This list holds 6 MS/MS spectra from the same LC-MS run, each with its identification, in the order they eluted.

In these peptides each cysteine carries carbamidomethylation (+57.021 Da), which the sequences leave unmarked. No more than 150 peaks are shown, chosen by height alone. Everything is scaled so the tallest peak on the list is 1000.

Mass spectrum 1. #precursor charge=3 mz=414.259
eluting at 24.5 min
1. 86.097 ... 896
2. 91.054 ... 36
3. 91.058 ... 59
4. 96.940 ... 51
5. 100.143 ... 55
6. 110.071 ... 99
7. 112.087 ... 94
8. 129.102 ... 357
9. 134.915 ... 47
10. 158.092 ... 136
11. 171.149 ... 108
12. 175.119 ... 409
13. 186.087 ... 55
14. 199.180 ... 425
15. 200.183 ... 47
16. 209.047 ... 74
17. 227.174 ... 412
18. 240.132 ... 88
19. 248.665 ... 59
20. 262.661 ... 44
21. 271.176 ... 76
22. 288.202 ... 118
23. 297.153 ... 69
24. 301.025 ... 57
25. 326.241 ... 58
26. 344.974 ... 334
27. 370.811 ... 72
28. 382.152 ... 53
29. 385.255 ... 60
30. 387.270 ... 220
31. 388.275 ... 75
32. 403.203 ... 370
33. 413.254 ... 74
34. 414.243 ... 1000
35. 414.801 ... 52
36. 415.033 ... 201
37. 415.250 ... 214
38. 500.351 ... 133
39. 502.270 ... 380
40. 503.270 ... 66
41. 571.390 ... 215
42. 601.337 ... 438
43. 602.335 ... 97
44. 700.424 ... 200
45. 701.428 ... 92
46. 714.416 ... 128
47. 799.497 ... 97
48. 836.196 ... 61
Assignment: KGQKVEAIVLR (prob. 0.90)
Annotated peaks: 86.097 is imm(L/I), 175.119 is y1, 387.270 is y3, 571.390 is y5, 700.424 is y6, 158.092 is y1-NH3, 500.351 is y4, 288.202 is y2, 799.497 is y7, 112.087 is imm(R-NH3), 701.428 is y6 13C, 271.176 is b5^2, 388.275 is y3 13C, 297.153 is b3-NH3, 262.661 is b5-NH3^2
Probably co-isolated: ILVVGGGGR (2+), giving 227.174 is b2, 326.241 is b3, 403.203 is y5, 502.270 is y6, 601.337 is y7

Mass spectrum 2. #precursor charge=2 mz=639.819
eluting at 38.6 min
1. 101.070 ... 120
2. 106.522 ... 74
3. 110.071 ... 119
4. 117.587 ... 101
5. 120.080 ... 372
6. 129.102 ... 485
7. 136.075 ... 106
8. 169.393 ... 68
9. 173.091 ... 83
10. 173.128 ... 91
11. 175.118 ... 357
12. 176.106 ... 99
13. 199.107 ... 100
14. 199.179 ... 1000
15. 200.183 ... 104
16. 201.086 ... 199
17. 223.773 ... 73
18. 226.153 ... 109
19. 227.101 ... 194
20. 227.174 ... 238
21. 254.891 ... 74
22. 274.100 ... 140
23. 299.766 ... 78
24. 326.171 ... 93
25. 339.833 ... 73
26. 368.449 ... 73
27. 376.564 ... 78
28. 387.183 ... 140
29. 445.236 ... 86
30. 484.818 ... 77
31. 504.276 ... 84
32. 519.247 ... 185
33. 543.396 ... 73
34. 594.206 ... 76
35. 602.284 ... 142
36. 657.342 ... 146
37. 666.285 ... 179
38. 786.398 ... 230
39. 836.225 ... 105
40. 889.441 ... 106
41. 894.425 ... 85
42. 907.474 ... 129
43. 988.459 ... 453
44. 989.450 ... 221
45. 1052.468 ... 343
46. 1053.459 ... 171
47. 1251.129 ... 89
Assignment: ILSDALM(+15.99)SQER (prob. 0.90)
Annotated peaks: 199.179 is a2, 988.459 is y9-CH4SO, 175.118 is y1, 1052.468 is y9, 227.174 is b2, 519.247 is y4, 666.285 is y5, 602.284 is y5-CH4SO, 274.100 is int SDA, 387.183 is int LSDA, 101.070 is imm(Q), 200.183 is a2 13C

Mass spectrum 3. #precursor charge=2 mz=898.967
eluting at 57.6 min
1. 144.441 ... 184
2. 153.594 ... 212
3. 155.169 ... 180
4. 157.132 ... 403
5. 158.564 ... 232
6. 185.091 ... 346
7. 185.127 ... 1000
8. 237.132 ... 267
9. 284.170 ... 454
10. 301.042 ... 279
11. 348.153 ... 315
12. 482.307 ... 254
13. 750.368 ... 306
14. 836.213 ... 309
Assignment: ALLPSYGADCPVAVVHK (prob. 0.90)
Annotated peaks: 185.127 is b2, 284.170 is y2, 157.132 is a2, 185.091 is int PS, 348.153 is int PSY, 750.368 is y14^2, 482.307 is b5

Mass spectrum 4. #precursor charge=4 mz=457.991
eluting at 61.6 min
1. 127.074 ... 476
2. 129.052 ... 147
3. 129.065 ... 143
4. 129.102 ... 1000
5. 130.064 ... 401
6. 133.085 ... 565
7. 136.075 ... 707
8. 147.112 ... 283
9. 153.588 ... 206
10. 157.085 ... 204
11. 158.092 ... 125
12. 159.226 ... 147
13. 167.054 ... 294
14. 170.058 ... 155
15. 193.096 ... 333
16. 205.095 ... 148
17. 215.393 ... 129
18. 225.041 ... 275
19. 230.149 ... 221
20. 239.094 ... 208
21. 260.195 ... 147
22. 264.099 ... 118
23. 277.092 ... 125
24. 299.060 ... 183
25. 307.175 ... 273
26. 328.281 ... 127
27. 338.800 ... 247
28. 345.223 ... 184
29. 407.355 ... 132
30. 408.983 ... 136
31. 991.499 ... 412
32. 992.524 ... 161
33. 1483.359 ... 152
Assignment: GAFGYLTKPFDDKELK (prob. 0.90)
Annotated peaks: 129.102 is y1-H2O, 136.075 is imm(Y), 991.499 is y8, 147.112 is y1, 260.195 is y2, 129.065 is b2

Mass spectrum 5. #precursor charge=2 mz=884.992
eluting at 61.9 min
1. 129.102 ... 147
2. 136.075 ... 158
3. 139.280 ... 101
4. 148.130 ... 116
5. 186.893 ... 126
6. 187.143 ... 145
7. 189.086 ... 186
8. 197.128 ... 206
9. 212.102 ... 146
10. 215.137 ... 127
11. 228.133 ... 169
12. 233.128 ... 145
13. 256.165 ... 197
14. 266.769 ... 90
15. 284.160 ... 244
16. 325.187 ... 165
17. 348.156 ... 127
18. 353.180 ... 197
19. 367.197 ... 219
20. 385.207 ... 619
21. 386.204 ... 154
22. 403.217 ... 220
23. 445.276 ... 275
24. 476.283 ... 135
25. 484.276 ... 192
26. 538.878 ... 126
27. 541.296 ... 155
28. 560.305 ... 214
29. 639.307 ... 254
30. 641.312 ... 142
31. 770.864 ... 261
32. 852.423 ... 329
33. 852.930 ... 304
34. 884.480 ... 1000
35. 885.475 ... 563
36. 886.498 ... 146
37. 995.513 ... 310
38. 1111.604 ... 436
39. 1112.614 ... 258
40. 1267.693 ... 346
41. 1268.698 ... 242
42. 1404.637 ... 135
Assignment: STITVGVVQPNIDQAVK (prob. 0.90)
Annotated peaks: 385.207 is b4-H2O, 1111.604 is y10, 1267.693 is y12, 995.513 is y9-NH3, 445.276 is y4, 1112.614 is y10 13C, 639.307 is int PNIDQA, 284.160 is b3-H2O, 1268.698 is y12 13C, 403.217 is b4, 560.305 is y5, 197.128 is int TI-H2O, 256.165 is int VGV, 484.276 is b5-H2O, 189.086 is b2, 228.133 is int VQ, 325.187 is int VQP, 541.296 is b6-H2O, 129.102 is y1-H2O, 212.102 is int PN, 187.143 is int TI-CO, 215.137 is int TI

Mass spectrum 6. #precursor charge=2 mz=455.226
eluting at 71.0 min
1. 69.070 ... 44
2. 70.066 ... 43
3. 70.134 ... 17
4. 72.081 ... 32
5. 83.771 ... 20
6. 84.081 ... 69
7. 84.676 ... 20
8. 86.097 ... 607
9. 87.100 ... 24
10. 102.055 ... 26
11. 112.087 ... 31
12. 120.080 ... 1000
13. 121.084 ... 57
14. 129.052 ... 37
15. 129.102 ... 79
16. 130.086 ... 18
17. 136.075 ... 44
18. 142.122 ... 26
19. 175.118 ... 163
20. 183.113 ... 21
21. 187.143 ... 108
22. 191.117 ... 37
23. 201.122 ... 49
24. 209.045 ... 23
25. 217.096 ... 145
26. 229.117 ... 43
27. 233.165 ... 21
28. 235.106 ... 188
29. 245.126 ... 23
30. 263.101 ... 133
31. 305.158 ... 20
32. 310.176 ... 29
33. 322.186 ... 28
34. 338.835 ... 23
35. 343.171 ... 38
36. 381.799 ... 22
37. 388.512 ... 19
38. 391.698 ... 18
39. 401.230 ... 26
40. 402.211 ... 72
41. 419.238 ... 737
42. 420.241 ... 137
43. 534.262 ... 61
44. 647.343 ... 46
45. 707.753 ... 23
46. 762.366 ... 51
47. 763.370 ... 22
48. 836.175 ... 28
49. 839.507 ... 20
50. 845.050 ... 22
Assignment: FDIDPFR (prob. 0.99)
Annotated peaks: 120.080 is imm(F), 419.238 is y3, 86.097 is imm(L/I), 235.106 is a2, 175.118 is y1, 420.241 is y3 13C, 263.101 is b2, 402.211 is y3-NH3, 534.262 is y4, 121.084 is imm(F) 13C, 201.122 is int DI-CO, 647.343 is y5, 70.066 is imm(P), 229.117 is int DI, 112.087 is imm(R-NH3), 322.186 is y2, 401.230 is y3-H2O, 87.100 is imm(L/I) 13C, 245.126 is int PF, 305.158 is y2-NH3

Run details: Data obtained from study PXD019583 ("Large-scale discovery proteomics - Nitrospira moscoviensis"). The biological material was derived from Nitrospira moscoviensis. Experimental condition: run type: fraction series; strain: M-1; genome: NZ_CP011801.1; material: cells; medium: NOB mineral salts medium with nitrite; setting: membrane bioreactor, steady state; extract: soluble protein fraction, high pH reversed-phase fractionated; fraction: high pH fraction 5. Enzyme used for proteolysis: trypsin. The experiment used Q Exactive as its mass spectrometer.